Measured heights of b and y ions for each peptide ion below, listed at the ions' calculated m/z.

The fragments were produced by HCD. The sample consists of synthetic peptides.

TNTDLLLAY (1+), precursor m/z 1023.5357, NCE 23
216.098|30 [b2]  253.118|20 [y2]  317.146|30 [b3]  366.202|10 [y3]  432.173|110 [b4]  479.286|70 [y4]  545.257|320 [b5]  592.370|30 [y5]
658.341|919 [b6]  771.425|939 [b7]  808.445|20 [y7]  842.462|999 [b8]

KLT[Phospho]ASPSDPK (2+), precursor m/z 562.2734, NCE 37
147.113|180 [y1]  242.186|110 [b2]  244.166|999 [y2]  543.277|80 [y5]  581.269|50 [b5]  701.346|70 [y7]  880.381|100 [b8]

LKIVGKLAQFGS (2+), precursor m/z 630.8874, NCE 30
106.050|30 [y1]  163.071|70 [y2]  242.186|999 [b2]  310.140|180 [y3]  355.270|539 [b3]  438.198|60 [y4]  454.339|180 [b4]  476.321|30 [b9++]
509.235|30 [y5]  511.360|120 [b5]  549.855|70 [b10++]  574.345|290 [y11++]  578.366|50 [b11++]  622.320|30 [y6]  639.455|50 [b6]  750.414|60 [y7]
752.539|40 [b7]  807.436|470 [y8]  823.576|60 [b8]  906.504|559 [y9]  951.635|120 [b9]  1019.588|639 [y10]  1098.703|20 [b10]

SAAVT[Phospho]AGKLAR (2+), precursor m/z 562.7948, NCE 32
159.076|480 [b2]  175.119|250 [y1]  230.114|999 [b3]  246.156|70 [y2]  308.200|20 [y6++]  329.182|130 [b4]  359.240|140 [y3]  448.242|60 [y8++]
483.760|330 [y9++]  487.335|50 [y4]  519.279|70 [y10++]  544.357|699 [y5]  615.394|629 [y6]  796.408|190 [y7]  895.476|40 [y8]  966.513|60 [y9]